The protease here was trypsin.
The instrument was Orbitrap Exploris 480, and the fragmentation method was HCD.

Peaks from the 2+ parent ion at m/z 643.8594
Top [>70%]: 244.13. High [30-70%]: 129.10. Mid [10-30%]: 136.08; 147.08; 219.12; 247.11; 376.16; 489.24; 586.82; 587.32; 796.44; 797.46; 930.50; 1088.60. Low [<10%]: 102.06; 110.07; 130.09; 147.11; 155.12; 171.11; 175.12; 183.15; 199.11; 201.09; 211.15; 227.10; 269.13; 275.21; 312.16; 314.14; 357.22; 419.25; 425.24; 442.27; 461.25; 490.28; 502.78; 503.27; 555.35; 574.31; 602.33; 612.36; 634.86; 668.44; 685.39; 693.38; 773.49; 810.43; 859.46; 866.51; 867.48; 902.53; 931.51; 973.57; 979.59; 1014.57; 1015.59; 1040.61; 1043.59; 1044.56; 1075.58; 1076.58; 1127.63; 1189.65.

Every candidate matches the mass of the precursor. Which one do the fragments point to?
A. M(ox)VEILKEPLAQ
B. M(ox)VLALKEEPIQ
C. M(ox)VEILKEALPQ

The peptide is M(ox)VEILKEALPQ (C).

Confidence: very high
Peak assignments:
y2 244.13
a2 219.12
b8 930.50
b3 376.16
y1 147.08
b2 247.11
b4 489.24
b9 1043.59
b5 602.33
a9 1015.59
b7 859.46
b9-64 979.59
internal-LP 211.15
b8-64 866.51
b3-64 312.16
y2-17 227.10
internal-LP-28 183.15
y9 1040.61
b4-64 425.24
y3 357.22
Imm-E 102.06
y6 685.39
p-18^2 634.86
a4 461.25
internal-EA 201.09